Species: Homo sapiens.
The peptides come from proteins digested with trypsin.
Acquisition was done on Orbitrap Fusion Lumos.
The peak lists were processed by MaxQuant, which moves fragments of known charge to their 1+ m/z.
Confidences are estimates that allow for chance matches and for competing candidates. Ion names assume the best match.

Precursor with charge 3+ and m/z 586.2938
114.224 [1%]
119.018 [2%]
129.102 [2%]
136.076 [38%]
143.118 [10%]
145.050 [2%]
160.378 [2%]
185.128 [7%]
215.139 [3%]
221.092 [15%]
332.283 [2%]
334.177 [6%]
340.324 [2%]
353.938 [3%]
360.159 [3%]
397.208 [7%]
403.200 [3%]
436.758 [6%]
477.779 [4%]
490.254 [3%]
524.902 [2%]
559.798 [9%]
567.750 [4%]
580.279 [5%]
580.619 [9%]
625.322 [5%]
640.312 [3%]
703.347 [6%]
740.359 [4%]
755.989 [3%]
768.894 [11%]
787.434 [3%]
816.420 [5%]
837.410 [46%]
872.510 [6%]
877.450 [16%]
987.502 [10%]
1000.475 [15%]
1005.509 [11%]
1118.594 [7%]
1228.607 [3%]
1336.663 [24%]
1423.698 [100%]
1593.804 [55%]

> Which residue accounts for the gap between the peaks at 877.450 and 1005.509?
The interval measures 128.059 and matches glutamine (Q), residue mass 128.059.

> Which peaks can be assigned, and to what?
185.128 [y1] | 397.208 [y3] | 877.450 [y7] | 1005.509 [y8] | 1118.594 [y9] | 559.798 [y9++] | 625.322 [y10++] | 1336.663 [y11] | 1423.698 [y12] | 768.894 [y13++] | 1593.804 [y14] | 221.092 [b2] | 334.177 [b3] | 987.502 [y8-H2O] | 703.347 [y12-H2O++] | 403.200 [b4-H2O] | 580.619 [p-NH3+++] | 136.076 [imm. Y]

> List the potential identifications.
YGISSMIQSQEK(+8)PDR(+10), 0.99

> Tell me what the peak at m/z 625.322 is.
The peak at m/z 625.322 is y10++: the last 10 residues (MIQSQEKPDR), charge 2+.

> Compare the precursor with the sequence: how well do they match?
Against the calculated m/z of 586.2933, the error is +0.9 ppm.

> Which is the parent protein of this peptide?
Aspartate--tRNA ligase, cytoplasmic (DARS1, P14868), residues 29 to 43.